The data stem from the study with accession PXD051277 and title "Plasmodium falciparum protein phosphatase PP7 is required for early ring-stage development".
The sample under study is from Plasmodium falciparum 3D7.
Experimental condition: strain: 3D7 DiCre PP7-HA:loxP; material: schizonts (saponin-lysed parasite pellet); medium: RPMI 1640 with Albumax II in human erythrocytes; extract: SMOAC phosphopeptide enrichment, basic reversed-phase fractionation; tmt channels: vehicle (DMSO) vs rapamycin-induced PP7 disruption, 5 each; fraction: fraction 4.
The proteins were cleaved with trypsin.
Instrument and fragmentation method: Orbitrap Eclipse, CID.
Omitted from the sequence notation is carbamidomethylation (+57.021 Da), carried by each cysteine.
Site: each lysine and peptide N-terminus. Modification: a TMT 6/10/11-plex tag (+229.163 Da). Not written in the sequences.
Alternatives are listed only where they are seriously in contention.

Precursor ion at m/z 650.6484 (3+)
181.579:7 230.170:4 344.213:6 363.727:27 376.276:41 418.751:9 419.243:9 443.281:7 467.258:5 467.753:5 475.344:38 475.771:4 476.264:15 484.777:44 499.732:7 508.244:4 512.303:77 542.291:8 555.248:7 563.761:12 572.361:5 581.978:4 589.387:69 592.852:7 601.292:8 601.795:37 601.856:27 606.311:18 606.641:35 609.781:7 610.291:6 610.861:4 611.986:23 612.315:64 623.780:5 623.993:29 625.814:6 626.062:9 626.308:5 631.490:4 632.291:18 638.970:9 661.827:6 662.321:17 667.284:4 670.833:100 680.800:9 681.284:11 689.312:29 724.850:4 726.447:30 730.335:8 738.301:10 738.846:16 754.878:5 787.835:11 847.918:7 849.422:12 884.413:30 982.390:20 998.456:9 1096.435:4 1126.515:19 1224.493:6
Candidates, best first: {"NVS(+79.97)PCDNQHNVK": "99%"}
Elemental formula: C72[13C]8H131N22[15N]2O28PS
Calculated mass: 1948.9232 Da
Explained intensity: 60%
Bond coverage: 10 of 11
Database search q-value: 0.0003
Source protein: N-alpha-acetyltransferase 15, NatA auxiliary subunit, putative (PF3D7_1244100, Q8I4Y9)
Location: 910-921
Species: Plasmodium falciparum
Order not fixed by the main ion series: P4-C5
Assignments: 376.276 is y1, 475.344 is y2, 589.387 is y3, 726.447 is y4, 363.727 is y4²⁺, 484.777 is y6²⁺, 542.291 is y7²⁺, 670.833 is y9²⁺, 344.213 is b1, 443.281 is b2, 982.390 is b6, 1096.435 is b7, 1224.493 is b8, 681.284 is b9²⁺, 738.301 is b10²⁺, 787.835 is b11²⁺, 572.361 is y3-NH3, 419.243 is y5-NH3²⁺, 476.264 is y6-NH3²⁺, 661.827 is y9-H2O²⁺, 662.321 is y9-NH3²⁺, 754.878 is y11-H3PO4²⁺, 512.303 is b3-H3PO4, 884.413 is b6-H3PO4, 998.456 is b7-H3PO4, 1126.515 is b8-H3PO4, 632.291 is b9-H3PO4²⁺, 738.846 is b11-H3PO4²⁺, 230.170 is whole tag